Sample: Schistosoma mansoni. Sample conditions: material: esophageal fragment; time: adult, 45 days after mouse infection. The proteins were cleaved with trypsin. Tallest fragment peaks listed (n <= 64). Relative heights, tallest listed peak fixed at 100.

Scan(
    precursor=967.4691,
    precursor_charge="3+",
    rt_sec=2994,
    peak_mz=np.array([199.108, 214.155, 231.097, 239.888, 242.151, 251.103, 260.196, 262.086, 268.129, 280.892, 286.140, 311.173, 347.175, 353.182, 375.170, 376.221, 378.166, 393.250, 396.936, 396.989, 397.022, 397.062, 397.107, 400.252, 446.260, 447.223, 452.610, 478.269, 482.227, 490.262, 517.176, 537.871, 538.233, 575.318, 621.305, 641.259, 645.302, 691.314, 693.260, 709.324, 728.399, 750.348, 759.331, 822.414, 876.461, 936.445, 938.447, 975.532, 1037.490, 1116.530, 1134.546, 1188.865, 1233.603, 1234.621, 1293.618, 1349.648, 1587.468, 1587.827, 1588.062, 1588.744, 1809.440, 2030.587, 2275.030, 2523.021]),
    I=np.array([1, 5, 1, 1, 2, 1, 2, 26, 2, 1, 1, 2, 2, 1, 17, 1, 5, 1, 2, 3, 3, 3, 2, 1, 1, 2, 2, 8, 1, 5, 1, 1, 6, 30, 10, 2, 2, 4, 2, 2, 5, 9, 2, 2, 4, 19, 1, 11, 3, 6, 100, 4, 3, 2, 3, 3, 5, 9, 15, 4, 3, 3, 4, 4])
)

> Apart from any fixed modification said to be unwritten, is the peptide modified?
Yes, oxidation on M2.

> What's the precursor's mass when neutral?
With 1.00728 as the proton mass, (m/z − 1.00728) × 3 = 2899.385 Da.

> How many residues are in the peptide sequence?
Its length is 27 residues.

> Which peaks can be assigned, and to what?
199.108 = int PT, 262.086 = b2, 268.129 = int PTS-H2O, 286.140 = int PTS, 311.173 = b3-CH4SO, 347.175 = a3, 375.170 = b3, 376.221 = y4, 490.262 = y5, 538.233 = b4, 621.305 = y6, 750.348 = y7, 876.461 = b7, 936.445 = y9, 975.532 = b8, 1037.490 = y10, 1116.530 = y11-H2O, 1134.546 = y11, 1233.603 = y12

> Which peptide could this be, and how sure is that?
1. NM[+15.9949]IYKPIVTSNGSMDVPTSVEMNSAAK - 99%

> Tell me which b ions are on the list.
b2, b3, b4, b7 and b8.

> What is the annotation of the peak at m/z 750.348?
The m/z 750.348 peak is y7, meaning the last 7 residues (EMNSAAK), charge 1+.

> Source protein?
TROVE domain-containing protein (A0A5K4F375), residues 1928 to 1954 (not unique: other genes encoding it, 2).